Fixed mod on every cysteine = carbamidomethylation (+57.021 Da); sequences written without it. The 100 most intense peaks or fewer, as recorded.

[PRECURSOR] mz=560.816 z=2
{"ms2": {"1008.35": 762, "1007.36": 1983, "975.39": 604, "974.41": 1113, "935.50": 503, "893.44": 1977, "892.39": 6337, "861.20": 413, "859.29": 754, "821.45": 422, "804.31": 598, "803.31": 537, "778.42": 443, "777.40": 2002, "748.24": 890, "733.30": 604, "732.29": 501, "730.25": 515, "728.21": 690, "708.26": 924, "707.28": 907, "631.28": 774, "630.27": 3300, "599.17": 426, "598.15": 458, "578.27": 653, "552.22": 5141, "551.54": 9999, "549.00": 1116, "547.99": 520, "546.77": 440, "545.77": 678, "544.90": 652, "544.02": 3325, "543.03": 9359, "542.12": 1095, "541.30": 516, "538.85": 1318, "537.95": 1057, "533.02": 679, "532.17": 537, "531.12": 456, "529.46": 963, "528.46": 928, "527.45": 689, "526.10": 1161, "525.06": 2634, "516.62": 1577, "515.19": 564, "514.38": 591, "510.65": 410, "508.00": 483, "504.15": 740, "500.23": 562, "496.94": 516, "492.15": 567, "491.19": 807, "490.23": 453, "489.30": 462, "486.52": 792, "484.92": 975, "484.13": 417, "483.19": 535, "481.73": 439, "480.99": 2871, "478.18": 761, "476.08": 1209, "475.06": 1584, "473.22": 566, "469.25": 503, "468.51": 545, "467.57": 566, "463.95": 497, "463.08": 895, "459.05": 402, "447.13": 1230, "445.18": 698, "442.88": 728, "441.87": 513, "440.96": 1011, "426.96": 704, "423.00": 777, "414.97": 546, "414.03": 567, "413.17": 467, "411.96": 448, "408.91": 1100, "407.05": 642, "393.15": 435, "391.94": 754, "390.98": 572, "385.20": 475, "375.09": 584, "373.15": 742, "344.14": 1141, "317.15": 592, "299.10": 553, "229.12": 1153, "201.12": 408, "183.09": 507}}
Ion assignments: 229.12 b2 | 344.14 b3 | 373.15 y3 | 463.08 a4 | 469.25 y4-NH3 | 473.22 b4-H2O | 491.19 b4 | 543.03 y5 | 544.02 y5 iso1 | 551.54 precursor-H2O²⁺ | 578.27 b5 | 630.27 y6 | 631.28 y6 iso1 | 730.25 b7-H2O | 748.24 b7 | 777.40 y7 | 778.42 y7 iso1 | 861.20 b8 | 892.39 y8 | 893.44 y8 iso1 | 974.41 b9 | 975.39 b9 iso1 | 1007.36 y9 | 1008.35 y9 iso1
Top hit: IDDFSGLIIK
Confidence: high, 99%
Runners-up: nothing close
Mods: none | Elemental formula: C52H85N11O16 | Protein: PTS system N-acetylglucosamine-specific EIICBA component (nagE, P09323) | Residues: 622-631 | Protein's organism: Escherichia coli | Neutral mass: 1119.617 Da | Specificity: one end was not made by the enzyme | Order taken from the database: G6-L7

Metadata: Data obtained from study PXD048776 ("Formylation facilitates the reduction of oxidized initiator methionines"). The material is from Escherichia coli. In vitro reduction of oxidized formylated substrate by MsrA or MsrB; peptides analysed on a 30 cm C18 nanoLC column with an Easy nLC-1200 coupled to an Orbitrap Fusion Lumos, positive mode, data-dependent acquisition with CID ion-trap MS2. The sample: method: C18 nanoLC, Orbitrap Fusion Lumos, positive mode, DDA CID. Digest: trypsin. Fragmentation was done with CID. Fragments were measured at unit resolution, so match them within 0.5 m/z.